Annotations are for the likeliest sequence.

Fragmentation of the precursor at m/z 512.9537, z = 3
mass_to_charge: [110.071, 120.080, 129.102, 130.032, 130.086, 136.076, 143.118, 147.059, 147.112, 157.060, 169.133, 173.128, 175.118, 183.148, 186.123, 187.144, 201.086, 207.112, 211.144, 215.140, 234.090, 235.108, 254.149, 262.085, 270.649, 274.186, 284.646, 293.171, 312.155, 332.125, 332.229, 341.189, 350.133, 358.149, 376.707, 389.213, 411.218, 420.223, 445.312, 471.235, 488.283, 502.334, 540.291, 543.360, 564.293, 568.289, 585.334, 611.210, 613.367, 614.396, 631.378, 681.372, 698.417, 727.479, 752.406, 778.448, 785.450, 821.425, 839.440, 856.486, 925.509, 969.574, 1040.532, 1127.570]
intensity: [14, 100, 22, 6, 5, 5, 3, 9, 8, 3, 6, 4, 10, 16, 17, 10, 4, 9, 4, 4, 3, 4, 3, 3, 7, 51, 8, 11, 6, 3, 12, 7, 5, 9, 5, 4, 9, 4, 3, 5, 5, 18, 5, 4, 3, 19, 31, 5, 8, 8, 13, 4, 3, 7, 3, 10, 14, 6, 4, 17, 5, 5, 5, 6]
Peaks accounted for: 175.12 = y1 +R | 274.19 = y2 +V | 389.21 = y3 +D | 488.28 = y4 +V | 585.33 = y5 +P | 293.17 = y5^2 | 698.42 = y6 +L | 785.45 = y7 +S | 856.49 = y8 +A | 969.57 = y9 +L | 211.14 = b2 +PL | 568.29 = b5 +GYH | 284.65 = b5^2 | 681.37 = b6 +L | 341.19 = b6^2 | 752.41 = b7 +A | 376.71 = b7^2 | 839.44 = b8 +S | 420.22 = b8^2 | 821.43 = b8-18 | 411.22 = b8-18^2 | 183.15 = a2 | 540.29 = a5 | 312.16 = int(PVD) | 358.15 = int(GYH) | 471.24 = int(LGYH) | 110.07 = immonium H | 136.08 = immonium Y
Proposed peptides:
- PLGYHLASLPVDVR 0.99
Molecular formula: C71H113N19O19; Bonds covered: 10 of 13; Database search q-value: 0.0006; Cleavage: one end was not made by the enzyme; Residues the ladder does not order: P1-L2, G3-H5

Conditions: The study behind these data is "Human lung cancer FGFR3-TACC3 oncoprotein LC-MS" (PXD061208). The biological source of the sample is Homo sapiens. Recorded for this sample: strain: A549; material: cell lysate immunoprecipitate; genotype: FGFR3 overexpression; extract: anti-FLAG immunoprecipitation. The proteins were cleaved with trypsin. The peptide ions were fragmented by HCD; the mass spectrometer was Orbitrap Exploris 480.